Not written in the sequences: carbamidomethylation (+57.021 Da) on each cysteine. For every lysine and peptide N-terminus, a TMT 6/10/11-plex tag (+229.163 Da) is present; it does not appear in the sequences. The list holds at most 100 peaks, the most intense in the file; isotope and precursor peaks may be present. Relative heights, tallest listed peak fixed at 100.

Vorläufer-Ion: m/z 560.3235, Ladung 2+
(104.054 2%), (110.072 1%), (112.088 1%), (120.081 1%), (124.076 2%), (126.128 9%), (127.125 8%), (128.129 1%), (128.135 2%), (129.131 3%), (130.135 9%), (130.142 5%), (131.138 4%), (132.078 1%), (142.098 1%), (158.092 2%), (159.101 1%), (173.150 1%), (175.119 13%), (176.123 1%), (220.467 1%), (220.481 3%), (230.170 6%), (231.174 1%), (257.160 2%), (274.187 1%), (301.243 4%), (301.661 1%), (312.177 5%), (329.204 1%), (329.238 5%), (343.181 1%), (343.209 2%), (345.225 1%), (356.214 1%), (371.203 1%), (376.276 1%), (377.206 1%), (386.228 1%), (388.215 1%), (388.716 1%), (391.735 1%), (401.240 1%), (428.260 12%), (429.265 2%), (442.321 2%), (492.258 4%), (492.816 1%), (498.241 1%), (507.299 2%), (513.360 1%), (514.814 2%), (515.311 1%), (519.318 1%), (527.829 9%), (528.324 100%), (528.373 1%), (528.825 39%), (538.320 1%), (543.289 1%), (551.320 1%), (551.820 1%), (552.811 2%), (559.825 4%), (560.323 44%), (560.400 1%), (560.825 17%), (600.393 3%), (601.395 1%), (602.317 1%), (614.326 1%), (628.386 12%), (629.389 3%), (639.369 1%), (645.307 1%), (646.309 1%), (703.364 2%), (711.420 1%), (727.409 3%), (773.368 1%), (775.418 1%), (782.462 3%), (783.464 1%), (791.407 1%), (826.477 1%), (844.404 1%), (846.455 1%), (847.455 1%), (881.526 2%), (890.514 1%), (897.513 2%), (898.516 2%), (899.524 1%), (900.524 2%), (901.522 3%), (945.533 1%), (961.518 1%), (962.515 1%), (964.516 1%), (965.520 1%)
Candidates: {"VLADM(+15.99)AVR": "high"}
PTMs: oxidation on M5; Chemical formula: C45[13C]4H87N12[15N]O14S; Calculated mass: 1118.6321 Da; Precursor error: +0.3 ppm; Matched intensity: 82%; Protein match: Large ribosomal subunit protein bL20 (rplT, A0A6P1ZNS1); Location: 93-100; Precursor neutral mass: 1118.632 Da; Order taken from the database: none
Fragment matches:
y1	175.119
y2	274.187
y3	345.225
y4	492.258
y7	791.407
b1	329.238
b2	442.321
b3	513.360
b4	628.386
b5	775.418
b6	846.455
b7	945.533
y1-NH3	158.092
y2-NH3	257.160
y4-CH4SO	428.260
y5-CH4SO	543.289
y6-CH4SO	614.326
y7-CH4SO	727.409
b5-CH4SO	711.420
b6-CH4SO	782.462
b7-CH4SO	881.526
a1	301.243
a4	600.393
precursor-CH4SO²⁺	528.324
precursor-H2O²⁺	551.320
precursor²⁺	560.323
Imm-M	104.054
Imm-R-NH3	112.088
tag ion	230.170
reporter ion	126.128
reporter ion	127.125
reporter ion	128.129
reporter ion	128.135
reporter ion	129.131
reporter ion	130.135
reporter ion	130.142
reporter ion	131.138
y1+i	176.123
tag ion+i	231.174
y4-CH4SO+i	429.265
precursor-CH4SO²⁺+i	528.825
precursor-H2O²⁺+i	551.820
precursor²⁺+i	560.825
a4+i	601.395
b4+i	629.389
b6-CH4SO+i	783.464
b6+i	847.455

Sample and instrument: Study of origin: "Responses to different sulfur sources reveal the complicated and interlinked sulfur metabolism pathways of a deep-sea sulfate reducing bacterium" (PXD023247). The sample was obtained from Oceanidesulfovibrio marinus. Enzyme: trypsin. Spectra were acquired by HCD fragmentation; the instrument was Q Exactive Plus.